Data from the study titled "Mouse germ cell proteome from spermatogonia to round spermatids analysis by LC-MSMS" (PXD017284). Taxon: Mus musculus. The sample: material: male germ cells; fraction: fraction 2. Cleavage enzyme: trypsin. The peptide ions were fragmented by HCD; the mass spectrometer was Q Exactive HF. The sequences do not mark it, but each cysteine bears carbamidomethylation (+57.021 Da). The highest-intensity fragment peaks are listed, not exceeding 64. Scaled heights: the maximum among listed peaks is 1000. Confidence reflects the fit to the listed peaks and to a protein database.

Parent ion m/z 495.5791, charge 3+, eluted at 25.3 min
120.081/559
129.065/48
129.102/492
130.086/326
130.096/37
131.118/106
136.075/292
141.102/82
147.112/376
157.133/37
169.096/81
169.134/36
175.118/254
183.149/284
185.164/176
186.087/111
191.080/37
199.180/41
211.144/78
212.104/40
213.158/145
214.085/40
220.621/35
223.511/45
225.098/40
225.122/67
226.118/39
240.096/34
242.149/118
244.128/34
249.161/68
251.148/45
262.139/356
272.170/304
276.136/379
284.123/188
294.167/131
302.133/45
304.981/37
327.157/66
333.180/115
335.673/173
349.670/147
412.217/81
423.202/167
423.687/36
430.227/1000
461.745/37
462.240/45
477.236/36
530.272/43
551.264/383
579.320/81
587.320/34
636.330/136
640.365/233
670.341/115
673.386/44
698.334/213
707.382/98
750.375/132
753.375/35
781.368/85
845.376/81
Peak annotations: 430.23 [y4] | 120.08 [imm. F] | 129.10 [y1-H2O] | 551.26 [b4] | 276.14 [b4(2+)] | 147.11 [y1] | 262.14 [y2] | 130.09 [y1-NH3] | 183.15 [int PI-CO] | 640.37 [y6] | 698.33 [b5] | 284.12 [int PAD] | 423.20 [b3] | 349.67 [b5(2+)] | 294.17 [b2] | 333.18 [y3] | 670.34 [a5] | 781.37 [b6-CH4SO] | 141.10 [int PA-CO] | 845.38 [b6] | 412.22 [y4-H2O] | 169.10 [int PA] | 211.14 [int PI] | 244.13 [y2-H2O]
Peptide call: RHEQFM[Oxidation]PIPADK 99%
Modified residues: oxidation on M6; Molecular formula: C65H101N19O19S; Share of listed intensity explained: 65%; Bond coverage: 9 of 11; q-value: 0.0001; Protein's organism: Mus musculus; Neutral mass: 1483.715 Da